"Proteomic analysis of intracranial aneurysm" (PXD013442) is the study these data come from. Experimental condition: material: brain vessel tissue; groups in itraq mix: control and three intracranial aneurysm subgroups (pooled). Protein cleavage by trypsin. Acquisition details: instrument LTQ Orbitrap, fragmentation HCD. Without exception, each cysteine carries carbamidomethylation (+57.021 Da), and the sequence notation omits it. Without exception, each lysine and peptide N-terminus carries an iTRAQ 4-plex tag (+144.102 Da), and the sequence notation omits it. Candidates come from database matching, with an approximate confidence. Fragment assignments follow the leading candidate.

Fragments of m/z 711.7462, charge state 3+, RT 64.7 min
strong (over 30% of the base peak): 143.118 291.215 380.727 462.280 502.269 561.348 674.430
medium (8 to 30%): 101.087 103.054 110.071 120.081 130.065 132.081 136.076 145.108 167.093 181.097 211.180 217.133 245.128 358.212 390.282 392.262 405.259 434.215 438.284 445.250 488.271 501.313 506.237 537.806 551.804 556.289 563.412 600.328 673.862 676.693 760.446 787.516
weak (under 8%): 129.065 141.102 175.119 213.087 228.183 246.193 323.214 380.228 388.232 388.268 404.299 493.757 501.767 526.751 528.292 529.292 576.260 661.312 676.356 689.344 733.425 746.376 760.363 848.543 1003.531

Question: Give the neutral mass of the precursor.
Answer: Neutral mass = 3 × (m/z − 1.00728) = 2132.217 Da.

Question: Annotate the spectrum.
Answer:
y1 +K	291.215
y2 +N	405.259
y3 +G	462.280
y4 +V	561.348
y5 +L	674.430
y6 +L	787.516
b3²⁺ +VKE	323.214
b4 +D	760.446
b4²⁺	380.727
b5²⁺ +E	445.250
b6 +N	1003.531
b6²⁺	502.269
b7²⁺ +V	551.804
b8²⁺ +P	600.328
b9²⁺ +F	673.862
y2-NH3	388.232
b6-NH3²⁺	493.757
PF-CO internal	217.133
PF internal	245.128
PFL internal	358.212
immonium F	120.081
intact tag	145.108

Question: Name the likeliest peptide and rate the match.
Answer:
#1 VKEDENVPFLLVGNK (confidence 99%)

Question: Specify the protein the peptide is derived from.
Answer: Ras-related protein Ral-A (RALA, P11233), residues 114 to 128.